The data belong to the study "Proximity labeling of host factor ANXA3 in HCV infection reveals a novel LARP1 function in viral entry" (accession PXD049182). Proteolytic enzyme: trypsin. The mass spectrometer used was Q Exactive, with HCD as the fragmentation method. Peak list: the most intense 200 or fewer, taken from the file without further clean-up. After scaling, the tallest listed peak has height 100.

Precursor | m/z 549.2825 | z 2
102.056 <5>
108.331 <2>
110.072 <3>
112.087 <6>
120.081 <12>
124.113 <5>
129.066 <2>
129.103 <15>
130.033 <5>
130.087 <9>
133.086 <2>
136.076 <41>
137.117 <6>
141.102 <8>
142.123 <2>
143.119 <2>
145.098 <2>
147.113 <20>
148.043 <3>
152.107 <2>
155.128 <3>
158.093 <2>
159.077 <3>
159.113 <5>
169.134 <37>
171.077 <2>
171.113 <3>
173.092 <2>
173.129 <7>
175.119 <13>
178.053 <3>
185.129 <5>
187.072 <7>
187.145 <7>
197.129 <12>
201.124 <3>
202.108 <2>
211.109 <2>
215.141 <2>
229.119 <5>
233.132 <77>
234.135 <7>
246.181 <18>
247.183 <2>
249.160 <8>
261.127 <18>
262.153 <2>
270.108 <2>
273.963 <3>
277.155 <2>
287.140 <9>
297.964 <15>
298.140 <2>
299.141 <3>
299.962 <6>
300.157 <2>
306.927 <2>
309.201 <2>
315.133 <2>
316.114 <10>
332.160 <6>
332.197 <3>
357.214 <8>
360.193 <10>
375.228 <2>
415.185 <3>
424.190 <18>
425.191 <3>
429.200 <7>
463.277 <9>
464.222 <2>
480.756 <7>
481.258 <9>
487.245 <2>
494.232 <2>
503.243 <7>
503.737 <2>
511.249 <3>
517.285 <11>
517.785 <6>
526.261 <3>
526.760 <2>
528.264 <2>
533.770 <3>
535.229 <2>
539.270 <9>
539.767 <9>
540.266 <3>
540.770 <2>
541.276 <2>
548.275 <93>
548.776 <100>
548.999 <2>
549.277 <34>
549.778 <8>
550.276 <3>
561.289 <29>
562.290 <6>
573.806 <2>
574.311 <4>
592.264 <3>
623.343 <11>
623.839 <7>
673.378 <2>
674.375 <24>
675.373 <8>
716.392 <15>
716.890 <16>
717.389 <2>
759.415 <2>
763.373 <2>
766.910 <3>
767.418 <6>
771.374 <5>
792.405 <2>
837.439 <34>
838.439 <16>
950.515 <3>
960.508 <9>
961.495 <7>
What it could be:
  M[Oxidation]LVDFLSEK: secure
Theoretical neutral mass: 1096.5474 Da
Precursor mass error: +2.7 ppm
Intensity explained: 29%
Backbone bonds with an ion: 5 of 8
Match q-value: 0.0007
Measured neutral mass: 1096.550 Da
Interpreted peaks:
233.13	a2
549.28	precursor++
837.44	y7
147.11	y1
261.13	b2
838.44	y7 isotope
129.10	y1-H2O
120.08	imm F
197.13	b2-CH4SO
623.34	y5
517.29	precursor-CH4SO++
360.19	b3
130.09	y1-NH3
549.78	precursor++ isotope
234.14	a2 isotope
517.79	precursor-CH4SO++ isotope
102.06	imm E
950.52	y8
332.20	a3
550.28	precursor++ 2nd isotope